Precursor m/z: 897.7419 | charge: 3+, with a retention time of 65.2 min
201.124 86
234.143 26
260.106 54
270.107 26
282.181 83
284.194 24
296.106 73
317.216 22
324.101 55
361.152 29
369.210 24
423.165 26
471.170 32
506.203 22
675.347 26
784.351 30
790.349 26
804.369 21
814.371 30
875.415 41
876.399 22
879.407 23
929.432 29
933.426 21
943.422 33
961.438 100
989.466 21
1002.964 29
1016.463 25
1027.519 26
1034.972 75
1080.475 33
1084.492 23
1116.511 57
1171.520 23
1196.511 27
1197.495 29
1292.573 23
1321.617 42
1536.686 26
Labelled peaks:
* 234.143 = y2
* 814.371 = y7
* 943.422 = y8
* 1080.475 = y9
* 1321.617 = y12
* 1536.686 = y14
* 804.369 = y15^2
* 875.415 = y17^2
* 961.438 = y19^2
* 1034.972 = y20^2
* 1116.511 = y21^2
* 1196.511 = y22^2
* 201.124 = b2
* 1084.492 = b10
* 929.432 = y19-CH4SO^2
* 282.181 = b3-H2O
* 260.106 = internal VC(cam)
* 296.106 = internal C(cam)Y-CO
* 324.101 = internal C(cam)Y
* 361.152 = internal TVC(cam)
* 423.165 = internal VC(cam)Y
* 471.170 = internal C(cam)YF
Peptide matches:
1. VTVC(cam)YFGDAAASQGALHETFNM(ox)ASK - 99%
Elemental formula: C116H175N31O39S2
Theoretical neutral mass: 2690.2105 Da
Precursor error: -2.5 ppm
Bond coverage: 13 of 24
Source protein: Pyruvate dehydrogenase E1 component subunit alpha (pdhA, Q1D8Y8)
Residues: 156-180
Measured neutral mass: 2690.204 Da
Order taken from the database: V1-T2, G7-D8, S12-Q13, G14-L16, T19-A23, S24-K25

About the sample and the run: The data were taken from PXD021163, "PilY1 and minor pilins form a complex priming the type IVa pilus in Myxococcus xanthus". The sample was taken from Myxococcus xanthus DK 1622. The protein sample was treated with trypsin for digestion. The instrument was Q Exactive.